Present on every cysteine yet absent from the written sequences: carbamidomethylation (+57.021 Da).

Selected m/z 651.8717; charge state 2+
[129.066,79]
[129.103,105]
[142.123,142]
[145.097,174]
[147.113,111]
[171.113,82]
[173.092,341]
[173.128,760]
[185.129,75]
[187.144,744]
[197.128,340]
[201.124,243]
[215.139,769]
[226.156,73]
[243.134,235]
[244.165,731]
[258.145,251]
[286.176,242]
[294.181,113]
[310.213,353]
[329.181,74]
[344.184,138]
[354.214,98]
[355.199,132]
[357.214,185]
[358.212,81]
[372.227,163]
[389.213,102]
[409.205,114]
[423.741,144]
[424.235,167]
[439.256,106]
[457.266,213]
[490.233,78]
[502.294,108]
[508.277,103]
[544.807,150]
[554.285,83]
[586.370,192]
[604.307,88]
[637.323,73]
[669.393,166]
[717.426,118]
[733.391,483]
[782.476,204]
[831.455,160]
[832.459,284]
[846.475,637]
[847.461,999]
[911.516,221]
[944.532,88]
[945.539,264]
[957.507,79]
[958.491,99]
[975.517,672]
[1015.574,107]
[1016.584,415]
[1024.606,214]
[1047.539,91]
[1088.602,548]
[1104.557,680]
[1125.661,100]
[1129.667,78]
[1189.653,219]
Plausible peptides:
#1 ITLEIM[Oxidation]TLQPK (confidence 0.99)
Modified residues: oxidation on M6
Molecular formula: C58H103N13O18S
Monoisotopic mass: 1301.7265 Da
Explained intensity: 53%
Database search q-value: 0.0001
Species: Scophthalmus maximus
Precursor neutral mass: 1301.729 Da
Fragment annotation:
m/z 147.113: y1
m/z 244.165: y2
m/z 372.227: y3
m/z 733.391: y6
m/z 846.475: y7
m/z 423.741: y7²⁺
m/z 975.517: y8
m/z 1088.602: y9
m/z 544.807: y9²⁺
m/z 1189.653: y10
m/z 215.139: b2
m/z 457.266: b4
m/z 129.103: y1-H2O
m/z 226.156: y2-H2O
m/z 354.214: y3-H2O
m/z 355.199: y3-NH3
m/z 669.393: y6-CH4SO
m/z 782.476: y7-CH4SO
m/z 911.516: y8-CH4SO
m/z 957.507: y8-H2O
m/z 958.491: y8-NH3
m/z 1024.606: y9-CH4SO
m/z 197.128: b2-H2O
m/z 310.213: b3-H2O
m/z 439.256: b4-H2O
m/z 187.144: a2
m/z 243.134: internal-LE
m/z 344.184: internal-TLE
m/z 490.233: internal-M[Oxidation]TLQ
Likely co-fragmented peptide: SLGAEPLEVDFK, charge 2, m/z 652.84; its peaks: b2 201.124, b3 258.145, y2 294.181, b4 329.181, y3 409.205, y4 508.277, y5 637.323, y7 847.461, y9 1047.539, y10 1104.557

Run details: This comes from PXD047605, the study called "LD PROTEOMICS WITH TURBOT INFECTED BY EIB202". The sample is from Scophthalmus maximus. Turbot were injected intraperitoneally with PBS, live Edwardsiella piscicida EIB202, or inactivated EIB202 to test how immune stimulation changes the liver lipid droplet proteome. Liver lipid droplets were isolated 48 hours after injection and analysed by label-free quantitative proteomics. Digest: trypsin. The fragmentation method was HCD, and the measurements were made on Q Exactive HF.